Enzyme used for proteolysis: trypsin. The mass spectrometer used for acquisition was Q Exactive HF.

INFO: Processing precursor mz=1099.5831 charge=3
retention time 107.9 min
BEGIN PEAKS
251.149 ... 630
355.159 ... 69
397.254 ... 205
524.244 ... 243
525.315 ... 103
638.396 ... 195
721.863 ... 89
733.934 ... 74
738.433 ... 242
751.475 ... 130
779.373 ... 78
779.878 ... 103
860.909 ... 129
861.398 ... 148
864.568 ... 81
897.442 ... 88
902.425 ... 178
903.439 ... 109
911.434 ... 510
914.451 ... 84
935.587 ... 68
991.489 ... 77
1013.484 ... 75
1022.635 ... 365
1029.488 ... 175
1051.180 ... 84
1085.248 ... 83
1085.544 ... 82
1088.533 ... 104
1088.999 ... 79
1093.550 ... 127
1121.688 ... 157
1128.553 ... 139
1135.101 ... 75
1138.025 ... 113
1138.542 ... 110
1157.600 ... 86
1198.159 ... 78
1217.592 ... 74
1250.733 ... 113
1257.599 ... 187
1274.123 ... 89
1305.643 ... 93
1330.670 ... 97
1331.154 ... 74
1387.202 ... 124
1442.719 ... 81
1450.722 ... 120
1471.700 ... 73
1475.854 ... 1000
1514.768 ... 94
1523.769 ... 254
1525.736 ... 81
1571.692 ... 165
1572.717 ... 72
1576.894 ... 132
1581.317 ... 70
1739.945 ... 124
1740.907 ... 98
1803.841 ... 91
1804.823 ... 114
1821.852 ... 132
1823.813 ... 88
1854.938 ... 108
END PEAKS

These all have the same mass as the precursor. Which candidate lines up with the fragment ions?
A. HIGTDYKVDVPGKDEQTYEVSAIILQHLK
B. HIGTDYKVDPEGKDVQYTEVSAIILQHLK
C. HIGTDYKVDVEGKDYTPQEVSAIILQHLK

C

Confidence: 90%
Labelled peaks:
1475.854 → y13+
251.149 → b2+
911.434 → b16++
1022.635 → y9+
1523.769 → y27++
524.244 → b5+
738.433 → y13++
397.254 → y3+
638.396 → y5+
1257.599 → b11+
902.425 → b16-H2O++
1029.488 → b9+
1121.688 → y10+
1128.553 → b10+
1576.894 → y14+
1821.852 → b16+
751.475 → y6+
860.909 → b15++
1093.550 → prec-H2O+++
1739.945 → y15+
1450.722 → b26++
1804.823 → b16-NH3+
1138.025 → b20++
1250.733 → y11+
1088.533 → b19++
779.878 → b14++ isotope
525.315 → y4+
1514.768 → y27-H2O++
1803.841 → b16-H2O+
721.863 → b13++
897.442 → b8-NH3+
914.451 → b8+
1442.719 → b13+
864.568 → y7+
779.373 → b14++
355.159 → int PQE
935.587 → y8+